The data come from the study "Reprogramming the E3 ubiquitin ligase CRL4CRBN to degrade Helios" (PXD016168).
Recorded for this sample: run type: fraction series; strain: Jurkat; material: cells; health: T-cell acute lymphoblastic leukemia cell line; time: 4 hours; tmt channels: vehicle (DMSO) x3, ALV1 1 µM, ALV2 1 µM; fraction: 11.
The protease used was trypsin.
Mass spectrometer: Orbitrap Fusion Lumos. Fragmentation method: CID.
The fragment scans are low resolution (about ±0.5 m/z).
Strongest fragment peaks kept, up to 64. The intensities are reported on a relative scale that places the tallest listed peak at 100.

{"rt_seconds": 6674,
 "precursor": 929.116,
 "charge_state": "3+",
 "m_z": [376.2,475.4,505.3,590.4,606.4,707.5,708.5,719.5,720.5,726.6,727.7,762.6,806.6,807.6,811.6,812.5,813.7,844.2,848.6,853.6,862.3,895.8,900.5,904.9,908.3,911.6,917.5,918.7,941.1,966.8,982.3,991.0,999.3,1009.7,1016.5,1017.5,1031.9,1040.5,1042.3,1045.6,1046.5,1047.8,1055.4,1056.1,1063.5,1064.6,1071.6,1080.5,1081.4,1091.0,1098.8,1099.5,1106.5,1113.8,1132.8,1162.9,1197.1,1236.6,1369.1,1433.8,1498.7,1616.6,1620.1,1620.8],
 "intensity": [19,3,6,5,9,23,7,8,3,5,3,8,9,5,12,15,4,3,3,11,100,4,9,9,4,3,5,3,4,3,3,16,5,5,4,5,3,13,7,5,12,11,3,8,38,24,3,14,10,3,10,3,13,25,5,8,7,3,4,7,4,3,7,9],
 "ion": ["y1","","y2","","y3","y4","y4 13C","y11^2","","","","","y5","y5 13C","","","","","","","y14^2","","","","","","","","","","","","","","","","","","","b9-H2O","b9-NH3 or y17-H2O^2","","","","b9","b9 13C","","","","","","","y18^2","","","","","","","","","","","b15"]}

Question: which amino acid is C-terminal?
Lysine, written K.

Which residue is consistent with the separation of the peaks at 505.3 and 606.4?
That is a gap of 101.1, so it matches threonine (T) (residue mass 101.0).

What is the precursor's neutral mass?
2784.326 Da [(m/z − 1.00728) × 3].

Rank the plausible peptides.
NAEFLTC[Carbamidomethyl]NIPTSNASNNMVTTEK[TMT6plex]
Chance of being right: 0.99